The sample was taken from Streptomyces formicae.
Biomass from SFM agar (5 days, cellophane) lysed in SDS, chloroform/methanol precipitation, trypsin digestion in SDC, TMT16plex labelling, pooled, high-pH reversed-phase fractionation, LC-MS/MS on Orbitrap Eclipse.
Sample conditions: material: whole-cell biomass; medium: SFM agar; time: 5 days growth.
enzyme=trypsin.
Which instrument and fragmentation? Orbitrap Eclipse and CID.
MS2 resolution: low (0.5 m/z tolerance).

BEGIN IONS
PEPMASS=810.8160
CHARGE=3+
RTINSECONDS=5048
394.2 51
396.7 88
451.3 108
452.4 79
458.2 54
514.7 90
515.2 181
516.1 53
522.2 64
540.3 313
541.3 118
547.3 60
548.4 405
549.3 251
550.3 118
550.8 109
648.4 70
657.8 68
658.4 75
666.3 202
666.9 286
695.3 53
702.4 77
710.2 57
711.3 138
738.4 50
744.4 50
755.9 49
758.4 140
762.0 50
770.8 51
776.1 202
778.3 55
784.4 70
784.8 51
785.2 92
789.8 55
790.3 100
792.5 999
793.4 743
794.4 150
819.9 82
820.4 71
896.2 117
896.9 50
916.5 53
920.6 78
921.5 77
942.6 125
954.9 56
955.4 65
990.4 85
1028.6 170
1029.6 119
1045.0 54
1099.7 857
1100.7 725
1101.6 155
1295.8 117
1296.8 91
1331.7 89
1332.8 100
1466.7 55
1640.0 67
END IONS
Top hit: (+304.21)-LQIQQLAPVSQQPFPK(+304.21) (prob. 99%)
Monoisotopic mass: 2429.4292 Da
Error: -1.2 ppm
Backbone bonds with an ion: 8 of 15
Organism: Streptomyces formicae
Order taken from the database: L1-Q5, P8-V9, S10-Q11, P13-F14
Ions assigned:
- y4++, 396.7
- y1, 451.3
- y2, 548.4
- b9++, 648.4
- y9++, 666.9
- y10++, 702.4
- b11++, 755.9
- y11++, 758.4
- y4, 792.5
- b12++, 819.9
- y5, 920.6
- b15++, 990.4
- b6, 1028.6
- b6 M+1, 1029.6
- b7, 1099.7
- b7 M+1, 1100.7
- b9, 1295.8
- b9 M+1, 1296.8
- y9, 1331.7